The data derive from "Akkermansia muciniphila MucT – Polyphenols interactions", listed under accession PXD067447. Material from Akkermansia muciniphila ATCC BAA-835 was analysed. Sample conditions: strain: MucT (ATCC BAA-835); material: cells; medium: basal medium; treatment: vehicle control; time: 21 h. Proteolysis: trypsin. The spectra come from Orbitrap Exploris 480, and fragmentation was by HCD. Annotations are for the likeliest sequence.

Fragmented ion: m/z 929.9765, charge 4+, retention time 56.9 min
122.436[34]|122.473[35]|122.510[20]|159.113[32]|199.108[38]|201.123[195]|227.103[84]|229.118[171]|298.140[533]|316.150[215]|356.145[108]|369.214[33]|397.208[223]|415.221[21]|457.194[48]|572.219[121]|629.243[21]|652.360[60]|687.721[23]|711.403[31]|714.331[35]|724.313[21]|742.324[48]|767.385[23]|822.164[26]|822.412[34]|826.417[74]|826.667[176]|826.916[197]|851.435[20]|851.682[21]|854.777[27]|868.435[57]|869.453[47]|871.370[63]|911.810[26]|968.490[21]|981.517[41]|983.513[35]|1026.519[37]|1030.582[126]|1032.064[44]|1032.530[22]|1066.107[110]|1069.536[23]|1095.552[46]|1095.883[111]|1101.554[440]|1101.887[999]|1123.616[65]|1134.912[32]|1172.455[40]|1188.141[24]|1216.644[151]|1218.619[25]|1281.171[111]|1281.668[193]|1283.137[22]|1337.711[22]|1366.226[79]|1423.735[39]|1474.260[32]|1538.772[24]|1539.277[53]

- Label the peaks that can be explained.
    1101.887 y29+++ isotope
  298.140 b3-H2O
  1101.554 y29+++
  397.208 b4-H2O
  316.150 b3
  201.123 a2
  1281.668 y22++ isotope
  229.118 b2
  1216.644 y21++
  1030.582 y17++
  572.219 int PEETD
  1281.171 y22++
  1066.107 y18++
  356.145 int PEE
  227.103 int PE
  1366.226 y24++
  1123.616 y19++
  652.360 y5
  868.435 y7
  1539.277 y27++ isotope
  457.194 int PEET
  1095.552 y9-NH3
  981.517 y8
  1423.735 y25++
  199.108 int PE-CO
  1474.260 y26++
  1538.772 y27++
  1188.141 y20++
  767.385 y6
  1337.711 y23++
  415.221 b4
  629.243 int PEETDG

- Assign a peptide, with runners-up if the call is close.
  DLSVPEETDGLEGEDAPIIRLVQQMLTDAFKMR
Match confidence: very likely, 90%